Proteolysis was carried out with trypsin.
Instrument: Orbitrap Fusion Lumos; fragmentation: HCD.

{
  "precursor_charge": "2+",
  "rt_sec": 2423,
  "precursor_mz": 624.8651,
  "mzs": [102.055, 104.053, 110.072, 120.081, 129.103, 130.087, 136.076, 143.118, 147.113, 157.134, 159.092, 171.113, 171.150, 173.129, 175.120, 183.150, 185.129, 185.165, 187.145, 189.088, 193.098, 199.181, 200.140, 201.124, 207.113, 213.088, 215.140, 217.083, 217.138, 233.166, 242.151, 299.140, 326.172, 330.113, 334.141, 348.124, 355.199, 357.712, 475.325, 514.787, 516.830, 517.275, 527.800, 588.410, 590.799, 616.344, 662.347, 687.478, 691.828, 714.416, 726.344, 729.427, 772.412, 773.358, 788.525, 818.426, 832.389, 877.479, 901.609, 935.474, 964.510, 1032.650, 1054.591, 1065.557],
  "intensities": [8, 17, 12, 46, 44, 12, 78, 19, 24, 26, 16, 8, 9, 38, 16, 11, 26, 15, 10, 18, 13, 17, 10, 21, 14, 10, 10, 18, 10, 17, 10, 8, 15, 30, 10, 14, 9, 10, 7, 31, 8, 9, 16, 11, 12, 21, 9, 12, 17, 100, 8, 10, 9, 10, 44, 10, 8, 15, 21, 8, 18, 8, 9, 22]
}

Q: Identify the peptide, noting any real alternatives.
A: DTMITVISLKK
Match confidence: 0.99

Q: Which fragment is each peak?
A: imm. M at 104.053, y1-H2O at 129.103, y1-NH3 at 130.087, y1 at 147.113, a2 at 189.088, b2 at 217.083, b3-H2O at 330.113, b3 at 348.124, y4 at 475.325, y9++ at 516.830, y5 at 588.410, y6 at 687.478, y7 at 788.525, y8 at 901.609, y9 at 1032.650